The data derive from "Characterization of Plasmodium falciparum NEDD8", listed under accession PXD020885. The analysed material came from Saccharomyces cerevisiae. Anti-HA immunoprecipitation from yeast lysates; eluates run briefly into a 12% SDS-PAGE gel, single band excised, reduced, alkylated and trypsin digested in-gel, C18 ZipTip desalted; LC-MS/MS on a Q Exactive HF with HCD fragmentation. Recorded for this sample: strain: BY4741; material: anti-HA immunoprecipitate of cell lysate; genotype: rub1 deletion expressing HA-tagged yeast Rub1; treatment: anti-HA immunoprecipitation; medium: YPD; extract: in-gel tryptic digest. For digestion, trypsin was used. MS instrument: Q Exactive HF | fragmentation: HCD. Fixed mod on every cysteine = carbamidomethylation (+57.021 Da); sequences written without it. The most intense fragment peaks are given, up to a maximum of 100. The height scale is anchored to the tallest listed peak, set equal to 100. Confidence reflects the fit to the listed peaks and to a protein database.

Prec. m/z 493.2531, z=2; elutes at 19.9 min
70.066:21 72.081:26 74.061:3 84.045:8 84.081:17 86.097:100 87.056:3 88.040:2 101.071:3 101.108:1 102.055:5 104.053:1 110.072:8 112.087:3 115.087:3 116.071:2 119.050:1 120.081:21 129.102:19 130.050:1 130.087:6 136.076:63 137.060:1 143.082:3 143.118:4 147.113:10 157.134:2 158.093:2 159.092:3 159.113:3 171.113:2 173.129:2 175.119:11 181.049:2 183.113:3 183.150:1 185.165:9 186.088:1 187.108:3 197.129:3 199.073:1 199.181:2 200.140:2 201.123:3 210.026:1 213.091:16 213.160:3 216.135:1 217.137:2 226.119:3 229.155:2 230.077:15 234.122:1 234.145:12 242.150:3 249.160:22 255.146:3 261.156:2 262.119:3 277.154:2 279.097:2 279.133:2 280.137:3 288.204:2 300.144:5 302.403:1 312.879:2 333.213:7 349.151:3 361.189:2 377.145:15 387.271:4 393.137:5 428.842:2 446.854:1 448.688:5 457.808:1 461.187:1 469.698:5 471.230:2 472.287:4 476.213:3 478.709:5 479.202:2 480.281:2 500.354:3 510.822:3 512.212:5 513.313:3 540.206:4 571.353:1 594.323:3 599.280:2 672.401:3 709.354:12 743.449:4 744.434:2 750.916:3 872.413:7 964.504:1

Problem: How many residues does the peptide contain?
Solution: The peptide is 8 residues long.

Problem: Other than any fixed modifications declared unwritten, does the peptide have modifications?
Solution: None.

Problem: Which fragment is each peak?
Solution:
72.081  Imm-V
84.081  Imm-K-NH3
86.097  Imm-L/I
87.056  Imm-N
88.040  Imm-D
101.108  Imm-K
120.081  Imm-F
129.102  y1-H2O
130.087  y1-NH3
136.076  Imm-Y
147.113  y1
159.113  VS-CO internal
187.108  VS internal
216.135  y2-H2O
230.077  DN internal
234.122  NF-CO internal
234.145  y2
249.160  a2
262.119  NF internal
277.154  b2
279.097  YD internal
333.213  y3
361.189  NFV internal
377.145  DNF internal
393.137  YDN internal
476.213  DNFV internal
480.281  y4
540.206  YDNF internal
594.323  y5
709.354  y6
872.413  y7

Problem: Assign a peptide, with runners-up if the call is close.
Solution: {"LYDNFVSK": "high"}

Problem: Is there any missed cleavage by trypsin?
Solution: Missed sites: 0.

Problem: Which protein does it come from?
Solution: 26S proteasome regulatory subunit RPN9 (RPN9, Q04062), residues 61 to 68.

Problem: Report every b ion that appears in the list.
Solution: b2.

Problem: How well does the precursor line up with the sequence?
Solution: By calculation the m/z is 493.2531, which means an error of 0.0 ppm.